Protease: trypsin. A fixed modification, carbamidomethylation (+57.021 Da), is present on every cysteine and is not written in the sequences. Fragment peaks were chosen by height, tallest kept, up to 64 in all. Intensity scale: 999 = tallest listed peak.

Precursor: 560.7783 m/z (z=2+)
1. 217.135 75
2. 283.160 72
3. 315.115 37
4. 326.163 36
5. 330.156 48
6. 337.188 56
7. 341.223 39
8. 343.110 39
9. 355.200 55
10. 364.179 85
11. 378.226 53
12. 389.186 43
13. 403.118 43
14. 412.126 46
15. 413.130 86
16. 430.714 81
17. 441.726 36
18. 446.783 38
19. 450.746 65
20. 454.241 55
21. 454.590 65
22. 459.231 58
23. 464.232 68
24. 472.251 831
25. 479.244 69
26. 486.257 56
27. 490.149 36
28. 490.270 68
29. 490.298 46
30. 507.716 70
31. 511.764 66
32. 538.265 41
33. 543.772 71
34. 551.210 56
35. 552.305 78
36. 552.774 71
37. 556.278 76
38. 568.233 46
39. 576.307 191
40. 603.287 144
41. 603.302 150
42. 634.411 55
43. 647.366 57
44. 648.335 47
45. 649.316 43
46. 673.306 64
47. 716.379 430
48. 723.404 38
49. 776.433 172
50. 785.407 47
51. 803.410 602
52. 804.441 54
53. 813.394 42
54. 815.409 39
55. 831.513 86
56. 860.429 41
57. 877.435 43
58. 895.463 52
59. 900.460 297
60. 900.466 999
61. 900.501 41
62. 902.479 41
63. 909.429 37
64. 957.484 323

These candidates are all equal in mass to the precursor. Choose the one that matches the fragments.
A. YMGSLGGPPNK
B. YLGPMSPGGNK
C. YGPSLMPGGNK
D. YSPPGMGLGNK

C (YGPSLMPGGNK).

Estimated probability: 0.99
Fragment annotation: 472.251 -> y5 | 603.287 -> y6 | 716.379 -> y7 | 803.410 -> y8 | 900.460 -> y9 | 957.484 -> y10 | 479.244 -> y10²⁺ | 785.407 -> y8-H2O | 441.726 -> y9-H2O²⁺ | 355.200 -> internal GPSL